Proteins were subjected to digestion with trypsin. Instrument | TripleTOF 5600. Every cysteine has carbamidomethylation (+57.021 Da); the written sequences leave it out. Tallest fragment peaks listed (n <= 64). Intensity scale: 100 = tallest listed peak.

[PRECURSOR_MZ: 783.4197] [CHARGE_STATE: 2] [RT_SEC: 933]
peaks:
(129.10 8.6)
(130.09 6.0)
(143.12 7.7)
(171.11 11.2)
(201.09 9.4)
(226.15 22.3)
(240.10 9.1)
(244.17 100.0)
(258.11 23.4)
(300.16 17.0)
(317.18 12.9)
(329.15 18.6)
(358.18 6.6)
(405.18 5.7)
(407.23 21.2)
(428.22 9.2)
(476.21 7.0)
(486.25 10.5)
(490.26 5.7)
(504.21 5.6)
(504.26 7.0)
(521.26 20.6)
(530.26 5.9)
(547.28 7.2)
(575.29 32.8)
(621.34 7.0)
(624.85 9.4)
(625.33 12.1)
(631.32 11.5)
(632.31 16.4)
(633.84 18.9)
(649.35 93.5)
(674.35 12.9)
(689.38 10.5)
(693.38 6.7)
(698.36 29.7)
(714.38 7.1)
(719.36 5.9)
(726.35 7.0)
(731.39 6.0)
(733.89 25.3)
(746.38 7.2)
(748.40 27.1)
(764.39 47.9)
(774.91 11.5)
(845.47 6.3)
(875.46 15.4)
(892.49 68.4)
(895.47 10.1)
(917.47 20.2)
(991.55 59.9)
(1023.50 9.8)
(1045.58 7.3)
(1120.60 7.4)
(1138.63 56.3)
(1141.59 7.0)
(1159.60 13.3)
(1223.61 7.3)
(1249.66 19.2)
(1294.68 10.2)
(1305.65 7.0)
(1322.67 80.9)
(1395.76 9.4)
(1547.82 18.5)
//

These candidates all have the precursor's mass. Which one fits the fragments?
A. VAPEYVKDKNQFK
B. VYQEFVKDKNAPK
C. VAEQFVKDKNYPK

(C)
The b and y ion matches total 3 for A, 3 for B and 19 for C.

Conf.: 0.99
Identified fragments: 244.17 y2, 1322.67 b11, 892.49 y7, 991.55 y8, 1138.63 y9, 764.39 y6, 575.29 b5, 698.36 y11++, 733.89 y12++, 258.11 internal-EQ, 226.15 y2-H2O, 407.23 y3, 521.26 y4, 917.47 b8, 1249.66 y10-NH3, 633.84 y10++, 329.15 internal-AEQ, 300.16 b3, 875.46 y7-NH3, 1159.60 b10, 674.35 b6, 625.33 y10-NH3++, 774.91 p-NH3++, 171.11 b2, 689.38 y11-H2O++, 1294.68 a11, 201.09 internal-AE, 624.85 y10-H2O++, 428.22 b4, 240.10 internal-EQ-H2O, 129.10 y1-H2O, 143.12 a2, 1120.60 y9-H2O, 1045.58 b9, 746.38 y6-H2O, 1141.59 b10-H2O, 1305.65 b11-NH3, 405.18 internal-EQF